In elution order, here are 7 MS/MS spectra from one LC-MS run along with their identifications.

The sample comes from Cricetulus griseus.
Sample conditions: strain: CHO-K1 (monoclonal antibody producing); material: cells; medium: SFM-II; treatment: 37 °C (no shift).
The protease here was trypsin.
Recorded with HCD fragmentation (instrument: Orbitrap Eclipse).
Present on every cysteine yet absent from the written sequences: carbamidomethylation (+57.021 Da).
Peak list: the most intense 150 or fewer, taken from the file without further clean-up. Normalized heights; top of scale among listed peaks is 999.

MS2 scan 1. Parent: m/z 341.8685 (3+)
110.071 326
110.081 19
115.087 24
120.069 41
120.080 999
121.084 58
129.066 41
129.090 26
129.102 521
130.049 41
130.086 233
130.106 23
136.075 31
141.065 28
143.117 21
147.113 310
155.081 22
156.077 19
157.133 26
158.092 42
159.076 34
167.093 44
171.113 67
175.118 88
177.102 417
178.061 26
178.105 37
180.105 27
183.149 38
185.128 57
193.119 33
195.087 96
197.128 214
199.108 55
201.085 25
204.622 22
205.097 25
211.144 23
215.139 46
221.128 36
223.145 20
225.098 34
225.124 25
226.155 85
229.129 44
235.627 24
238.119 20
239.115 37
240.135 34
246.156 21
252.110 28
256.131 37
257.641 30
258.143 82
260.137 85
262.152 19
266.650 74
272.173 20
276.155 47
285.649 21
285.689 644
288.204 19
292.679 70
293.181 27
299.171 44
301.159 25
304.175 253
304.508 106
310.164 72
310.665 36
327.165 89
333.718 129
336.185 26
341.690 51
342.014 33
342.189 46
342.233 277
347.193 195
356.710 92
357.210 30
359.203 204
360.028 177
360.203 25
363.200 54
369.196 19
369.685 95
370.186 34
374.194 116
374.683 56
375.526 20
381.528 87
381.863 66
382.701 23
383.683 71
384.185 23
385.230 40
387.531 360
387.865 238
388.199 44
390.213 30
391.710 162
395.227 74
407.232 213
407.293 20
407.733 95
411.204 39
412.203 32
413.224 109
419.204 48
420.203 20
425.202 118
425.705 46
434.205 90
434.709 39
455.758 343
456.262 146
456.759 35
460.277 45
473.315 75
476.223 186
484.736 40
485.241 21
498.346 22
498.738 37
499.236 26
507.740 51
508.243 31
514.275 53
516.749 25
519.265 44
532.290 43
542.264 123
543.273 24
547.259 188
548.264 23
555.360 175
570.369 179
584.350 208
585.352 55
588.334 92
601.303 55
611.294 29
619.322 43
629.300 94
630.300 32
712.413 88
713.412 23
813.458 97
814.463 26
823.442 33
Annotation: 175.12 = y1 +R | 262.15 = y2 +S | 359.20 = y3 +P | 180.11 = y3^2 | 584.35 = y5 +PK | 292.68 = y5^2 | 712.41 = y7 +GA | 356.71 = y7^2 | 813.46 = y8 +T | 407.23 = y8^2 | 455.76 = y9^2 +P | 304.18 = y9^3 | 211.14 = b2 +LP | 158.09 = y1-NH3 | 183.15 = a2 | 293.18 = y5^2 13C | 304.51 = y9^3 13C | 357.21 = y7^2 13C | 360.20 = y3 13C | 407.73 = y8^2 13C | 456.26 = y9^2 13C | 456.76 = y9^2 13C2 | 585.35 = y5 13C | 713.41 = y7 13C | 814.46 = y8 13C
Best hit: LPTGAPKPSR
Estimated probability: 0.90

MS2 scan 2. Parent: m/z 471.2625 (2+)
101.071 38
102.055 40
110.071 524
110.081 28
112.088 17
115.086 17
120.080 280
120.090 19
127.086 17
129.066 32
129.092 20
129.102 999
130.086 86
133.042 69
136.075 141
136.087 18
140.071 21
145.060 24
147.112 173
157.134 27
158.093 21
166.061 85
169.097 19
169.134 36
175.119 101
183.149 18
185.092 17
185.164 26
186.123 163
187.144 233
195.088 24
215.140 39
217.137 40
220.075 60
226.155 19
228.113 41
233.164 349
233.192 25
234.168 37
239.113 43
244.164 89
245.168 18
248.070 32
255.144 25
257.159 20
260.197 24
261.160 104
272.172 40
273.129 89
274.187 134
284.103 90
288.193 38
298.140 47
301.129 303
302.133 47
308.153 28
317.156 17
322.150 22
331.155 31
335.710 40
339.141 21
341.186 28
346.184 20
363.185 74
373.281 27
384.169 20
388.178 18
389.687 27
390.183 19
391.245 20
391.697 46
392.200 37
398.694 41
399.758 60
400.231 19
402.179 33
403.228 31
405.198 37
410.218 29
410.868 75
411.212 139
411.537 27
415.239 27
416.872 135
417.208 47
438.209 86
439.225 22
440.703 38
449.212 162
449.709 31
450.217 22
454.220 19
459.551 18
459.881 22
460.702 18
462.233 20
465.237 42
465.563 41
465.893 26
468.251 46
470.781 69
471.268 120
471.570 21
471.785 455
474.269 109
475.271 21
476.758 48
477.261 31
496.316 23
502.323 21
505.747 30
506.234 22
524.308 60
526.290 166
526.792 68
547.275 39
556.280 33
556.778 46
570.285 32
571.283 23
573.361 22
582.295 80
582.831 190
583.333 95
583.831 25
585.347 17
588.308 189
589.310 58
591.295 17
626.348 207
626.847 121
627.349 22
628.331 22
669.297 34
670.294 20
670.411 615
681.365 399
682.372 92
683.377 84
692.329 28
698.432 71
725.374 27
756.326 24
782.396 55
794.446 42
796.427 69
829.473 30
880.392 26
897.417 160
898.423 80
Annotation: 147.11 = y1 +K | 244.16 = y2 +P | 468.25 = y4 +SH | 582.30 = y5 +N | 681.37 = y6 +V | 341.19 = y6^2 | 794.45 = y7 +I | 261.16 = b2 +FI | 474.27 = b4 +VN | 129.10 = y1-H2O | 130.09 = y1-NH3 | 226.16 = y2-H2O | 233.16 = a2 | 322.15 = internal SHP | 339.14 = internal NSH | 438.21 = internal VNSH | 110.07 = H immonium | 120.08 = F immonium | 234.17 = a2 13C | 245.17 = y2 13C | 475.27 = b4 13C | 682.37 = y6 13C
Best hit: FIVNSHPK
Estimated probability: 0.99
Likely also present: SGKPAELLK/2 at m/z 471.78, with 145.06 = b2 | 260.20 = y2 | 373.28 = y3 | 502.32 = y4 | 570.29 = b6 | 573.36 = y5 | 670.41 = y6

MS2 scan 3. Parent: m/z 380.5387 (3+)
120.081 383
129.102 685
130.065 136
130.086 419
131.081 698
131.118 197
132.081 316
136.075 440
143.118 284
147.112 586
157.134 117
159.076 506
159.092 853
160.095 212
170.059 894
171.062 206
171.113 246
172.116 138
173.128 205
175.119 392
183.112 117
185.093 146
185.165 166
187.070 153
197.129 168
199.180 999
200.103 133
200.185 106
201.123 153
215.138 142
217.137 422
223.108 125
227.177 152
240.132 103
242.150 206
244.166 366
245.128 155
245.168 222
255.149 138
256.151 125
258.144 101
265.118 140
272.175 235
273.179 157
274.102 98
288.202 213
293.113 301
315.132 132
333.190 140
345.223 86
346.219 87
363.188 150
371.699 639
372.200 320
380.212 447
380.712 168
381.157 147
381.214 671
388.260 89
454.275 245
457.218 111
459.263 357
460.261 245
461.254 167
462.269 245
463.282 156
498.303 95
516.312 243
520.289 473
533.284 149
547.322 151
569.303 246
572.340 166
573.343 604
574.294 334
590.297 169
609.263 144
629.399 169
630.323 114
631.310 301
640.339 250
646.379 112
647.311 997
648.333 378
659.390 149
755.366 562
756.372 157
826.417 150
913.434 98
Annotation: 147.11 = y1 +K | 454.28 = y4 +GHI | 569.30 = y5 +D | 640.34 = y6 +A | 755.37 = y7 +D | 913.43 = y9 +SA | 457.22 = y9^2 | 227.18 = b2 +LL | 129.10 = y1-H2O | 130.09 = y1-NH3 | 199.18 = a2 | 200.19 = a2 13C | 756.37 = y7 13C
Best hit: LLSADADGHIK
Estimated probability: 0.99

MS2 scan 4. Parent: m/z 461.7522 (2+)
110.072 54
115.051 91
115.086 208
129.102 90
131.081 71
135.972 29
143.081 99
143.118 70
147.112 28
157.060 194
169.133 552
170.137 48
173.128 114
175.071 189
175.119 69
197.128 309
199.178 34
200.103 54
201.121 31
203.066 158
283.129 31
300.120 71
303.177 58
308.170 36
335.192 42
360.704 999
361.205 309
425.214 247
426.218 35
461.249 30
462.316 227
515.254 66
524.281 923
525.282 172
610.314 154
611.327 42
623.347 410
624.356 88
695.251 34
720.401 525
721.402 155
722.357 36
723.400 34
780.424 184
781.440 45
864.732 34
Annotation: 147.11 = y1 +K | 335.19 = y3 +ST | 610.31 = y5 +FQ | 723.40 = y6 +I | 780.42 = y7 +G | 143.08 = b2 +AA | 200.10 = b3 +G | 129.10 = y1-H2O | 115.09 = a2
Best hit: AAGIFQSTK
Estimated probability: 0.90
Likely also present: SDPVVSYR/2 at m/z 461.73, with 175.12 = y1 | 203.07 = b2 | 300.12 = b3 | 425.21 = y3 | 524.28 = y4 | 623.35 = y5 | 720.40 = y6

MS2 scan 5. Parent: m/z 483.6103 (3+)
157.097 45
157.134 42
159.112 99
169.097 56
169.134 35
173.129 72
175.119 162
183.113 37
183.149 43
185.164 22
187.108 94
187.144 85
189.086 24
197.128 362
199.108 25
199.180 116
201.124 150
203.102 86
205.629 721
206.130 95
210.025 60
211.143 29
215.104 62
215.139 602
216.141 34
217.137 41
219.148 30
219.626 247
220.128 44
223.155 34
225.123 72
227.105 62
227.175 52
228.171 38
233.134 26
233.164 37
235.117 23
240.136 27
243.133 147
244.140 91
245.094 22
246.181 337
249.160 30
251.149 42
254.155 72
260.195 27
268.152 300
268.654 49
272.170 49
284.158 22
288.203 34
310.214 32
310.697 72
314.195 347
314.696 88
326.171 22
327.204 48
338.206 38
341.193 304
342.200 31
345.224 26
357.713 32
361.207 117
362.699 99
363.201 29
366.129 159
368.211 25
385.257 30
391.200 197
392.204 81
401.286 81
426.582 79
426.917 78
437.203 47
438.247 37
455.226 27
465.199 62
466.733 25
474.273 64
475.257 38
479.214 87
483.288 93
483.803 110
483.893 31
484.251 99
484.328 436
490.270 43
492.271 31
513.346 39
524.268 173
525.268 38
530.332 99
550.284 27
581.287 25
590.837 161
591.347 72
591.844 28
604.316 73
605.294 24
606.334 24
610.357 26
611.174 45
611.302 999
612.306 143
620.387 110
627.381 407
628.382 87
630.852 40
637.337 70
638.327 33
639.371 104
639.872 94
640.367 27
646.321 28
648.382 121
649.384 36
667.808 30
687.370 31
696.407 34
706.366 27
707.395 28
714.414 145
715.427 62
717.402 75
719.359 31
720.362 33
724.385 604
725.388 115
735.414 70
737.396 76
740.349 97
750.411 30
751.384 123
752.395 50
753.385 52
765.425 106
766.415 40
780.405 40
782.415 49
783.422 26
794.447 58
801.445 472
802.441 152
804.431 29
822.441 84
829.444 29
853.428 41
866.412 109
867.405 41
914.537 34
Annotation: 175.12 = y1 +R | 288.20 = y2 +L | 401.29 = y3 +I | 530.33 = y4 +E | 627.38 = y5 +P | 314.20 = y5^2 | 714.41 = y6 +S | 357.71 = y6^2 | 801.45 = y7 +S | 914.54 = y8 +I | 244.14 = b2 +SR | 341.19 = b3 +P | 438.25 = b4 +P | 219.63 = b4^2 | 268.15 = b5^2 +P | 648.38 = b6 +I | 735.41 = b7 +S | 368.21 = b7^2 | 822.44 = b8 +S | 610.36 = y5-NH3 | 696.41 = y6-H2O | 717.40 = b7-H2O | 804.43 = b8-H2O | 620.39 = a6 | 794.45 = a8 | 611.30 = internal PISSPE | 220.13 = b4^2 13C | 268.65 = b5^2 13C | 314.70 = y5^2 13C | 612.31 = internal PISSPE 13C | 628.38 = y5 13C | 649.38 = b6 13C | 802.44 = y7 13C
Best hit: SRPPPISSPEILR
Estimated probability: 0.99

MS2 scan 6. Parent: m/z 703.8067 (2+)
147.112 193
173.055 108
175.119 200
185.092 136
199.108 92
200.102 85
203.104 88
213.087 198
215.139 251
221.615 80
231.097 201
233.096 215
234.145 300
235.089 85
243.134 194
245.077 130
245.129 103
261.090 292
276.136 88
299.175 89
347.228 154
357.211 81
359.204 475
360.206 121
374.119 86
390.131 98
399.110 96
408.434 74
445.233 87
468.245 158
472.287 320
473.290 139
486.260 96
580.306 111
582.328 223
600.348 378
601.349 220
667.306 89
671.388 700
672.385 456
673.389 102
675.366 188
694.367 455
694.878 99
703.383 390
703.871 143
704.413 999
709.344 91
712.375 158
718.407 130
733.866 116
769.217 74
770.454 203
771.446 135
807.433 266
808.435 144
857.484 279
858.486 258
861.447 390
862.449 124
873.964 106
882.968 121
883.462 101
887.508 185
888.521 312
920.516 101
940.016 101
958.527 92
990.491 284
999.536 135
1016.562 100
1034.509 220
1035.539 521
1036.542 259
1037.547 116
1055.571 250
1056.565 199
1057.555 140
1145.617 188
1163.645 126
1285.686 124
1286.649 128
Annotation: 147.11 = y1 +K | 234.15 = y2 +S | 347.23 = y3 +L | 675.37 = y6 +NDV | 861.45 = y7 +W | 990.49 = y8 +E | 173.06 = b2 +GD | 399.11 = b4-H2O | 862.45 = y7 13C
Best hit: GDDEEWNDVLSK
Estimated probability: 0.90
Likely also present: ETIELVHTEPTSVAQLPSR/3 at m/z 703.04, with 175.12 = y1 | 231.10 = b2 | 359.20 = y3 | 472.29 = y4 | 600.35 = y5 | 770.45 = y7 | 857.48 = y8 | 958.53 = y9

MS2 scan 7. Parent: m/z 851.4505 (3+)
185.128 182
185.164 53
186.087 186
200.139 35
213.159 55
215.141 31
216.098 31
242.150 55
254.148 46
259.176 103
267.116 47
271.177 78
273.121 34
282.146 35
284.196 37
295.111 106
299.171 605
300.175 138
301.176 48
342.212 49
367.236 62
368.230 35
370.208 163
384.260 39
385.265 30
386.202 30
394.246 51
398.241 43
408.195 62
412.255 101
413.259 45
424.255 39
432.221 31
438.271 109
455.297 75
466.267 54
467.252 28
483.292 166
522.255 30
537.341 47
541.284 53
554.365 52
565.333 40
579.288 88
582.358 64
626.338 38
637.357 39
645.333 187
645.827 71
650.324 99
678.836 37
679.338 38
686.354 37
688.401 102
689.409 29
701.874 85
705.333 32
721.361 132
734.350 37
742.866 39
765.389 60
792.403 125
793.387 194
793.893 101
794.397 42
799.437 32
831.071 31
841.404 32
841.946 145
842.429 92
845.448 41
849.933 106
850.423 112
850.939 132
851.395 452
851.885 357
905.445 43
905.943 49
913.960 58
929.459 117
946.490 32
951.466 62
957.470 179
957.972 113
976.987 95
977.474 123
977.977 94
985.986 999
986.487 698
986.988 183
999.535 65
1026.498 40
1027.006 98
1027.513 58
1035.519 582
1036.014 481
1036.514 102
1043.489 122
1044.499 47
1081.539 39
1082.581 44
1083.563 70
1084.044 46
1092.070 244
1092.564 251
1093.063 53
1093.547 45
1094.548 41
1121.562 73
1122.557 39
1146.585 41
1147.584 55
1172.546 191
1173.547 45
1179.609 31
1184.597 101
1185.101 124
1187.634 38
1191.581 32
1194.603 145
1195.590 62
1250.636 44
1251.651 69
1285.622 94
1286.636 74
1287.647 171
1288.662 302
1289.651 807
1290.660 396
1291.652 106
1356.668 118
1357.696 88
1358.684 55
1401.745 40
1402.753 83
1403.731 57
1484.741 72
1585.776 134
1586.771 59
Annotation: 432.22 = y3 +QER | 579.29 = y4 +F | 650.32 = y5 +A | 721.36 = y6 +A | 792.40 = y7 +A | 929.46 = y8 +H | 1043.49 = y9 +N | 522.26 = y9^2 | 1172.55 = y10 +E | 1285.62 = y11 +L | 1356.67 = y12 +A | 678.84 = y12^2 | 1484.74 = y13 +Q | 742.87 = y13^2 | 1585.78 = y14 +T | 793.39 = y14^2 | 913.96 = y16^2 +QL | 957.47 = y17^2 +S | 985.99 = y18^2 +G | 1035.52 = y19^2 +V | 1092.07 = y20^2 +L | 1184.60 = y22^2 +GQ | 185.13 = b2 +AL | 242.15 = b3 +G | 370.21 = b4 +Q | 483.29 = b5 +L | 582.36 = b6 +V | 734.35 = y13-NH3^2 | 841.40 = y15-NH3^2 | 905.45 = y16-NH3^2 | 976.99 = y18-H2O^2 | 977.47 = y18-NH3^2 | 1027.01 = y19-NH3^2 | 1083.56 = y20-NH3^2 | 1147.58 = y21-NH3^2 | 466.27 = b5-NH3 | 565.33 = b6-NH3 | 342.21 = a4 | 455.30 = a5 | 554.37 = a6 | 845.45 = parent-H2O^3 | 185.16 = internal LV-CO | 186.09 = internal GQ | 213.16 = internal LV | 215.14 = internal LT | 216.10 = internal SQ | 273.12 = internal GSQ | 299.17 = internal LGQ | 386.20 = internal GSQL | 398.24 = internal GQLV | 412.26 = internal LGQL | 300.18 = internal LGQ 13C | 301.18 = internal LGQ 13C2 | 413.26 = internal LGQL 13C | 679.34 = y12^2 13C | 793.89 = y14^2 13C | 794.40 = y14^2 13C2 | 905.94 = y16-NH3^2 13C | 957.97 = y17^2 13C | 977.98 = y18-NH3^2 13C | 986.49 = y18^2 13C | 986.99 = y18^2 13C2 | 1027.51 = y19-NH3^2 13C | 1036.01 = y19^2 13C | 1036.51 = y19^2 13C2 | 1044.50 = y9 13C | 1092.56 = y20^2 13C | 1093.06 = y20^2 13C2 | 1173.55 = y10 13C | 1185.10 = y22^2 13C | 1286.64 = y11 13C | 1586.77 = y14 13C
Best hit: ALGQLVGSQLTQALENHAAAFQER
Estimated probability: 0.90